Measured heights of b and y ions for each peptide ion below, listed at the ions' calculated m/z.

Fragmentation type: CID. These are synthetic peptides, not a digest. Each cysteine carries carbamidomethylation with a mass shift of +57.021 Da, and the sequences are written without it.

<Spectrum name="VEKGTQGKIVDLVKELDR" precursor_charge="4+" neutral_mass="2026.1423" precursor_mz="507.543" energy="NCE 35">
<mz>175.119 229.118 290.146 322.174 330.687 380.222 403.230 414.235 436.764 462.277 471.274 494.277 499.300 520.809 532.273 538.646 542.314 543.811 557.653 578.322 580.008 600.353 618.351 634.864 643.341 660.367 664.401 684.398 692.912 748.446 759.436 812.967 828.457 835.975 927.023</mz>
<intensity>0.095 0.119 0.024 0.071 0.190 0.024 0.167 0.048 0.476 0.048 0.048 0.071 0.190 0.048 0.381 0.095 0.048 0.119 0.238 0.452 0.119 1.000 0.238 0.119 0.333 0.262 0.024 0.190 0.119 0.048 0.048 0.095 0.024 0.095 0.048</intensity>
<ann>"y1" "b2" "y2" "b6++" "y5++" "y6++" "y3" "b4" "y7++" "y12+++" "b9++" "y8++" "b14+++" "b10++" "y4" "y14+++" "b15+++" "y9++" "y15+++" "b11++" "b16+++" "y10++" "b17+++" "b12++" "b6" "y5" "y11++" "b13++" "y12++" "b14++" "y6" "b15++" "b8" "y15++" "b17++"</ann>
</Spectrum>

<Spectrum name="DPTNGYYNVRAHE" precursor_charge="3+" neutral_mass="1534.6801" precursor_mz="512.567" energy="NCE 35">
<mz>148.060 213.087 285.119 306.167 314.135 356.156 363.188 428.178 444.720 485.199 526.251 554.762 590.773 611.326 626.291 648.262 662.307 694.821 710.834 725.369 888.432</mz>
<intensity>0.082 0.265 0.041 0.041 0.204 0.041 0.082 0.122 0.531 0.286 0.265 0.918 0.122 0.959 0.041 0.061 0.918 1.000 0.102 0.245 0.041</intensity>
<ann>"y1" "b2" "y2" "y5++" "b3" "y3" "y6++" "b4" "y7++" "b5" "y8++" "y9++" "b10++" "y5" "b11++" "b6" "y11++" "b12++" "y12++" "y6" "y7"</ann>
</Spectrum>

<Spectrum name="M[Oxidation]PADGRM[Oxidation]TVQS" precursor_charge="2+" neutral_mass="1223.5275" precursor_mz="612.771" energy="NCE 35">
<mz>234.108 245.095 316.133 431.159 488.181 490.727 496.220 539.253 560.250 581.260 644.282 791.317 794.383 892.365 909.409 980.447 991.434 1077.499</mz>
<intensity>0.080 0.050 0.030 0.060 0.020 0.050 0.080 0.040 0.760 1.000 0.020 0.010 0.080 0.030 0.130 0.080 0.300 0.010</intensity>
<ann>"y2" "b2" "b3" "b4" "b5" "y9++" "b9++" "y10++" "b10++" "y5" "b6" "b7" "y7" "b8" "y8" "y9" "b9" "y10"</ann>
</Spectrum>

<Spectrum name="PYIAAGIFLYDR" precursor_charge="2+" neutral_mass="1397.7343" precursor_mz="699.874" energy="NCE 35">
<mz>261.123 290.146 374.207 442.237 445.245 513.274 516.282 566.293 569.816 573.303 651.348 713.362 826.446 833.456 883.467 954.504 1025.542 1138.625 1301.689</mz>
<intensity>0.350 0.010 0.260 0.010 0.200 0.020 0.320 0.340 0.050 0.150 0.030 0.020 0.340 0.240 1.000 0.610 0.660 0.530 0.040</intensity>
<ann>"b2" "y2" "b3" "y7++" "b4" "y9++" "b5" "y4" "y10++" "b6" "y11++" "y5" "y6" "b8" "y7" "y8" "y9" "y10" "y11"</ann>
</Spectrum>

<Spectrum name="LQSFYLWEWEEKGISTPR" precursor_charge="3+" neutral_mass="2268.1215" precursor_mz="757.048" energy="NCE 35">
<mz>242.150 460.251 508.772 601.812 630.357 666.333 815.915 897.446 970.981 1014.497 1016.537 1078.526</mz>
<intensity>0.040 0.020 0.010 0.020 0.040 0.020 0.090 0.140 0.180 1.000 0.020 0.020</intensity>
<ann>"b2" "y4" "y9++" "y10++" "y6" "y11++" "y13++" "y14++" "y15++" "y16++" "y9" "y17++"</ann>
</Spectrum>

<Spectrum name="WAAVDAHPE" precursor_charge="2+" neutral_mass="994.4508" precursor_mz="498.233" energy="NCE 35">
<mz>227.108 245.113 258.124 329.161 369.674 382.172 424.706 428.229 453.209 543.256 568.236 614.293 667.305 738.342 751.352 809.379 848.405</mz>
<intensity>0.020 0.090 0.330 0.220 0.020 0.070 0.060 0.100 0.270 0.070 0.230 0.020 0.330 1.000 0.050 0.120 0.020</intensity>
<ann>"y4++" "y2" "b2" "b3" "y7++" "y3" "b8++" "b4" "y4" "b5" "y5" "b6" "y6" "y7" "b7" "y8" "b8"</ann>
</Spectrum>

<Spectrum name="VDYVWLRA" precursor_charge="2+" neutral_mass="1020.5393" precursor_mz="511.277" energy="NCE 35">
<mz>215.103 246.156 359.240 378.166 404.229 461.743 466.753 477.234 545.319 644.388 663.314 776.398 807.451 922.478</mz>
<intensity>0.120 0.120 0.180 0.250 0.120 0.160 0.560 0.370 1.000 0.350 0.130 0.110 0.420 0.050</intensity>
<ann>"b2" "y2" "y3" "b3" "y6++" "y7++" "b7++" "b4" "y4" "y5" "b5" "b6" "y6" "y7"</ann>
</Spectrum>

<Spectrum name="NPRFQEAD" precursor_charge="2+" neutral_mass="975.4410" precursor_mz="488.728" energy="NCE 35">
<mz>205.082 322.169 334.124 368.204 386.690 422.209 431.706 462.183 515.273 609.251 643.331 765.353 772.374 843.411</mz>
<intensity>0.090 0.010 0.060 0.060 0.210 1.000 0.070 0.030 0.040 0.040 0.200 0.020 0.190 0.060</intensity>
<ann>"y2" "b5++" "y3" "b3" "b6++" "b7++" "y7++" "y4" "b4" "y5" "b5" "y6" "b6" "b7"</ann>
</Spectrum>

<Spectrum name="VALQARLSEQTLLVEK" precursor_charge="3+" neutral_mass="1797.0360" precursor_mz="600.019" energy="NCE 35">
<mz>276.155 284.197 320.200 375.224 376.742 412.255 415.753 420.259 483.293 484.780 488.308 523.790 548.809 580.332 639.394 655.875 658.383 693.901 702.440 712.417 752.478 757.930 761.951 814.473 826.473 830.498 839.510 849.991 959.541 968.552 1046.573</mz>
<intensity>0.020 0.050 0.020 0.040 0.020 0.040 0.020 0.050 0.020 0.070 0.080 0.020 0.080 0.050 0.020 0.060 0.110 0.310 0.090 0.040 0.030 0.540 0.040 1.000 0.020 0.080 0.020 0.250 0.040 0.030 0.020</intensity>
<ann>"y2" "b3" "b6++" "y3" "b7++" "b4" "y7++" "b8++" "b5" "b9++" "y4" "y9++" "b10++" "y10++" "b6" "b12++" "y11++" "y12++" "y6" "b13++" "b7" "y13++" "b14++" "y14++" "b15++" "y7" "b8" "y15++" "y8" "b9" "y9"</ann>
</Spectrum>

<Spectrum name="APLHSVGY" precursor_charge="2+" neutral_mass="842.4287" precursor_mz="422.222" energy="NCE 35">
<mz>169.097 182.081 239.103 253.640 282.181 331.685 338.171 386.703 506.272 562.262 605.341 662.362 675.346 772.399</mz>
<intensity>0.040 0.420 0.650 0.010 0.020 0.040 0.030 1.000 0.050 0.050 0.560 0.470 0.180 0.070</intensity>
<ann>"b2" "y1" "y2" "b5++" "b3" "b7++" "y3" "y7++" "b5" "y5" "b6" "b7" "y6" "y7"</ann>
</Spectrum>

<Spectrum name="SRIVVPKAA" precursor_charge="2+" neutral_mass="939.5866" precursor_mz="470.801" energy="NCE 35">
<mz>161.092 244.140 289.187 326.711 386.240 390.758 426.277 456.293 485.308 555.361 652.414 697.461 780.509</mz>
<intensity>0.050 0.010 0.020 0.070 0.270 0.070 0.710 0.080 0.020 1.000 0.020 0.020 0.180</intensity>
<ann>"y2" "b2" "y3" "b6++" "y4" "b7++" "b8++" "b4" "y5" "b5" "b6" "y7" "b7"</ann>
</Spectrum>

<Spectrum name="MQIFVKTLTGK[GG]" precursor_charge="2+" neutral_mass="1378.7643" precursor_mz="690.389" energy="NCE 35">
<mz>260.106 261.156 318.177 373.190 374.215 419.225 424.739 430.764 504.298 520.259 531.804 532.309 560.315 560.840 619.327 624.869 633.357 747.422 761.452 848.470 860.520 961.554 1007.588 1062.602 1119.623 1120.672</mz>
<intensity>0.490 0.290 0.340 0.370 0.060 0.300 0.020 0.020 0.050 0.170 0.010 0.110 0.030 0.210 0.380 0.140 1.000 0.050 0.670 0.060 0.540 0.280 0.880 0.320 0.110 0.740</intensity>
<ann>"b2" "y1" "y2" "b3" "b6++" "y3" "b7++" "y7++" "y8++" "b4" "b9++" "y4" "b10++" "y9++" "b5" "y10++" "y5" "b6" "y6" "b7" "y7" "b8" "y8" "b9" "b10" "y9"</ann>
</Spectrum>